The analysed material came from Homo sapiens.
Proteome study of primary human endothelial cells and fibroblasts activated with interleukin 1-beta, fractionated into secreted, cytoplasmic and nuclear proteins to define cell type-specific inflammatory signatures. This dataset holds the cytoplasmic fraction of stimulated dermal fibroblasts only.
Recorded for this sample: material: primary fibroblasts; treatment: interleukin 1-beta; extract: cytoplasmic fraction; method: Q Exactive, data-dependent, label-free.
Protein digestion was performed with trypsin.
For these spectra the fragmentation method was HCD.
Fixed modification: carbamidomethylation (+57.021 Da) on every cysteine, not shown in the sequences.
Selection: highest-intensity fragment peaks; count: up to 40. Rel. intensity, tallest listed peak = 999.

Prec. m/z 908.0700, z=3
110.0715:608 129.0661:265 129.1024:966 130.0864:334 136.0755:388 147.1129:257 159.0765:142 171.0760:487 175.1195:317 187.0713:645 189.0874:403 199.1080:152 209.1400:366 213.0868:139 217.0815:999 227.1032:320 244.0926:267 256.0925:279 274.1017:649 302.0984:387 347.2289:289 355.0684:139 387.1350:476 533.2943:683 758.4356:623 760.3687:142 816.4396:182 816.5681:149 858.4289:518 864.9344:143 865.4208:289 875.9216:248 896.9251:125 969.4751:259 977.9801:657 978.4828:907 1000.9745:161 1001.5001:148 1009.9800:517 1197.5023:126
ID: TDGEGEDPECLGEGKM[Oxidation]ENPKGESLK 0.90
PTMs: oxidation on M16
Chemical formula: C109H176N30O47S2
Explained intensity: 61%
Bond coverage: 9 of 24
Protein: Immunity-related GTPase family Q protein (IRGQ, Q8WZA9)
Protein's organism: Homo sapiens
Stretches of unproven order: T1-D2, E4-D7, P8-E9, C10-L11, G12-N18, P19-K20, G21-E22, S23-L24
Marked peaks:
- y1, 147.11
- y3, 347.23
- y5, 533.29
- y7, 758.44
- y14++, 760.37
- y16++, 896.93
- y18++, 1009.98
- b2, 217.08
- b3, 274.10
- y1-H2O, 129.10
- y1-NH3, 130.09
- y16-CH4SO++, 864.93
- y18-CH4SO++, 977.98
- y18-H2O++, 1000.97
- b3-H2O, 256.09
- a2, 189.09
- internal GEG, 244.09
- internal DGE, 302.10
- internal PEC, 387.14
- y18-CH4SO++ 13C, 978.48